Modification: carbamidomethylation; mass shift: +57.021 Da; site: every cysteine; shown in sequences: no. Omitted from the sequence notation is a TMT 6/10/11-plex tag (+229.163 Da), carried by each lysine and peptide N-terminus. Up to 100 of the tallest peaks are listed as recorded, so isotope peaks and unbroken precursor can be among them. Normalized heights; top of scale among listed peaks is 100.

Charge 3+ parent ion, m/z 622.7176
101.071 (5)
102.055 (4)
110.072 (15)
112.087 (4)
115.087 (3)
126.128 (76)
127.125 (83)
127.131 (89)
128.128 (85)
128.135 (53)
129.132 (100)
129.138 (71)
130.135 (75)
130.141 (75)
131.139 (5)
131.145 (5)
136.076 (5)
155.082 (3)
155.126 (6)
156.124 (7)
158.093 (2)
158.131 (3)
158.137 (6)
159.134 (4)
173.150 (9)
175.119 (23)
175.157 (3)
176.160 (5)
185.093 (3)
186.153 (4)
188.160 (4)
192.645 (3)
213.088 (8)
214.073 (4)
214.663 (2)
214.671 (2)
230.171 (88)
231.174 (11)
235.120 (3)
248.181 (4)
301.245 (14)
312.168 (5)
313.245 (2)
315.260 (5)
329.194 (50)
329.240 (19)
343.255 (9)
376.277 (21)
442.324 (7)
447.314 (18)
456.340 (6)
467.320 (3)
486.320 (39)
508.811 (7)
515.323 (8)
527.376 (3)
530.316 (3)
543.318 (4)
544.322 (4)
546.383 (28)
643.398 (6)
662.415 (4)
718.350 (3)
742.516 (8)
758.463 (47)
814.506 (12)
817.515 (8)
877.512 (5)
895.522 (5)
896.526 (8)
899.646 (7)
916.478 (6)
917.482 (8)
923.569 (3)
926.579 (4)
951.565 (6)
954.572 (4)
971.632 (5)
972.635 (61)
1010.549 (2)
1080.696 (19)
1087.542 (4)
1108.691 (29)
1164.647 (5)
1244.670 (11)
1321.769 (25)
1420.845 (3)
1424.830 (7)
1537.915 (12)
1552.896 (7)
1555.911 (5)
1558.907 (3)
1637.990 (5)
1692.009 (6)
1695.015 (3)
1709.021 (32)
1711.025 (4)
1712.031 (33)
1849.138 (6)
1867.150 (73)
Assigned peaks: y1 at 376.277, y2 at 447.314, y3 at 546.383, y5 at 758.463, y6 at 895.522, y7 at 1010.549, y9 at 1424.830, y10 at 1537.915, b1 at 329.240, b2 at 442.324, b5 at 971.632, b5 2+ at 486.320, b6 at 1108.691, y4-H2O at 643.398, y6-H2O at 877.512, a1 at 301.245, a6 at 1080.696, internal GKD at 530.316, H immonium at 110.072, whole tag at 230.171, reporter at 126.128, reporter at 127.125, reporter at 127.131, reporter at 128.128, reporter at 128.135, reporter at 129.132, reporter at 129.138, reporter at 130.135, reporter at 130.141, reporter at 131.139, reporter at 131.145, whole tag isotope at 231.174
Likeliest peptide: VLGKDHPDVAK, firm, 99%
Mods: only the fixed ones | Theoretical neutral mass: 1865.1343 Da | Mass error: -1.8 ppm | Share of listed intensity explained: 65% | Bond coverage: 8 of 10 | Order not shown by the fragments: G3-K4, P7-D8

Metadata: In terms of species, the sample is from Homo sapiens. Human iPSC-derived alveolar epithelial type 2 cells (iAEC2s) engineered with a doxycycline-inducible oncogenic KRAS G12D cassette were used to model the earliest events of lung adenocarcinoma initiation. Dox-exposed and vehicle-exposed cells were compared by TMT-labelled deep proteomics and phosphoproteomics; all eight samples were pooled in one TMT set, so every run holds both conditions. Recorded for this sample: strain: iPSC line with NKX2-1 GFP and SFTPC tdTomato reporters; material: iPSC-derived alveolar epithelial type 2 cells; genotype: doxycycline-inducible KRAS G12D in AAVS1; extract: whole proteome; tmt mix: doxycycline vs vehicle. The protease here was trypsin. Instrument for these spectra: Q Exactive HF-X. Fragments with a clear isotope pattern were recalculated as singly charged ions.